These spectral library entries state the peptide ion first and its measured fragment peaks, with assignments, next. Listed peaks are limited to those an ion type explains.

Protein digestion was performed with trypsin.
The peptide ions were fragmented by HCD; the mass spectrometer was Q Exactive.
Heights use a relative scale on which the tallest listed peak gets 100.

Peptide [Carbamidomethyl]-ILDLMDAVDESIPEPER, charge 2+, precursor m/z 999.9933
MZ 143.118; rel_int 52; label a1+
MZ 175.119; rel_int 20; label y1+
MZ 201.123; rel_int 5; label int(SI)
MZ 229.118; rel_int 4; label int(LD)
MZ 256.202; rel_int 46; label a2+
MZ 284.197; rel_int 18; label b2+
MZ 399.224; rel_int 69; label b3+
MZ 401.214; rel_int 23; label y3+
MZ 484.314; rel_int 4; label a4+
MZ 512.309; rel_int 35; label b4+
MZ 530.253; rel_int 3; label y4+
MZ 610.281; rel_int 4; label y5-NH3+
MZ 627.309; rel_int 100; label y5+
MZ 643.349; rel_int 8; label b5+
MZ 740.393; rel_int 12; label y6+
MZ 758.373; rel_int 31; label b6+
MZ 827.426; rel_int 15; label y7+
MZ 829.411; rel_int 30; label b7+
MZ 928.484; rel_int 11; label b8+
MZ 956.467; rel_int 13; label y8+
MZ 1043.500; rel_int 5; label b9+
MZ 1071.494; rel_int 36; label y9+
MZ 1170.564; rel_int 22; label y10+
MZ 1241.596; rel_int 20; label y11+
MZ 1356.628; rel_int 37; label y12+
MZ 1487.666; rel_int 27; label y13+
MZ 1600.758; rel_int 11; label y14+
MZ 1715.779; rel_int 28; label y15+
MZ 1828.860; rel_int 5; label y16+
Posterior probability: 0.90

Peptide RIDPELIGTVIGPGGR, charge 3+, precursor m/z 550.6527
MZ 158.092; rel_int 6; label y1-NH3+
MZ 171.113; rel_int 7; label int(IG)
MZ 173.129; rel_int 9; label int(TV-CO)
MZ 175.119; rel_int 29; label y1+
MZ 193.611; rel_int 8; label y4++
MZ 199.108; rel_int 28; label int(PE-CO)
MZ 201.123; rel_int 30; label int(TV)
MZ 227.103; rel_int 21; label int(PE)
MZ 362.702; rel_int 8; label b6++
MZ 385.220; rel_int 26; label b3+
MZ 386.215; rel_int 41; label y4+
MZ 419.245; rel_int 11; label b7++
MZ 426.210; rel_int 6; label y5-NH3+
MZ 443.236; rel_int 95; label y5+
MZ 489.277; rel_int 9; label b9-H2O++
MZ 556.320; rel_int 100; label y6+
MZ 611.315; rel_int 41; label b5+
MZ 707.374; rel_int 7; label b6-NH3+
MZ 724.399; rel_int 82; label b6+
MZ 756.440; rel_int 8; label y8+
MZ 795.446; rel_int 17; label y9-H2O+
MZ 809.489; rel_int 8; label a7+
MZ 813.459; rel_int 37; label y9+
MZ 837.484; rel_int 23; label b7+
MZ 894.506; rel_int 17; label b8+
MZ 977.541; rel_int 35; label b9-H2O+
MZ 995.555; rel_int 14; label b9+
MZ 1094.621; rel_int 14; label b10+
Posterior probability: 0.99